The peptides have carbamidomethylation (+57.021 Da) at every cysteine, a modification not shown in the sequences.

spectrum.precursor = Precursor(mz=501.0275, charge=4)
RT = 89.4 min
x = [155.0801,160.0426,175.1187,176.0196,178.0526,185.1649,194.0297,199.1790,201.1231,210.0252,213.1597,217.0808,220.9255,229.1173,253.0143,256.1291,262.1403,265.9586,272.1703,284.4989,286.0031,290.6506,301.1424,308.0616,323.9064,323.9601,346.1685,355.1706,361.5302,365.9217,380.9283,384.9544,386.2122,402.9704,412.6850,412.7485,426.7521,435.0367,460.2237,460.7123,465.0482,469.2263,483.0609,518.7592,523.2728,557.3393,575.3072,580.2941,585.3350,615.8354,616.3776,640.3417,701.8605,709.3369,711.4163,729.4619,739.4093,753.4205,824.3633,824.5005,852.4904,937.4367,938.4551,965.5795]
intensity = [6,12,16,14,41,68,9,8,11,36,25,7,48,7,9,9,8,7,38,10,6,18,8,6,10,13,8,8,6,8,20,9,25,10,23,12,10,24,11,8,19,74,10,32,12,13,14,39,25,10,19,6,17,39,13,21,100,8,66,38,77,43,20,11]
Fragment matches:
* 175.1187 = y1+
* 272.1703 = y2+
* 386.2122 = y3+
* 523.2728 = y4+
* 262.1403 = y4++
* 580.2941 = y5+
* 290.6506 = y5++
* 709.3369 = y6+
* 355.1706 = y6++
* 824.3633 = y7+
* 412.6850 = y7++
* 469.2263 = y8++
* 518.7592 = y9++
* 575.3072 = y10++
* 213.1597 = b2+
* 585.3350 = b5+
* 739.4093 = b7+
* 852.4904 = b8+
* 426.7521 = b8++
* 965.5795 = b9+
* 346.1685 = y6-H2O++
* 460.2237 = y8-H2O++
* 460.7123 = y8-NH3++
* 185.1649 = a2+
* 557.3393 = a5+
* 711.4163 = a7+
* 824.5005 = a8+
* 155.0801 = int PG
* 201.1231 = int LD-CO
* 217.0808 = int ES
* 229.1173 = int LD
Rank 1: VLRESPGLLVLDEGHNPR (confidence 0.99)
Calculated monoisotopic mass: 2000.0803 Da
Explained intensity: 63%
Backbone bonds with an ion: 13 of 17
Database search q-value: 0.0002
Observed mass: 2000.081 Da
Residues whose order the peaks leave open: V1-L2, R3-S5, P6-G7

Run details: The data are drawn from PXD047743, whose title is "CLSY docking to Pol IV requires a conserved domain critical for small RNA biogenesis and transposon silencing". Organism(s): Arabidopsis thaliana. Sample details: material: flowers, immunoprecipitated. Digestion of the proteins employed trypsin. Which instrument? Q Exactive.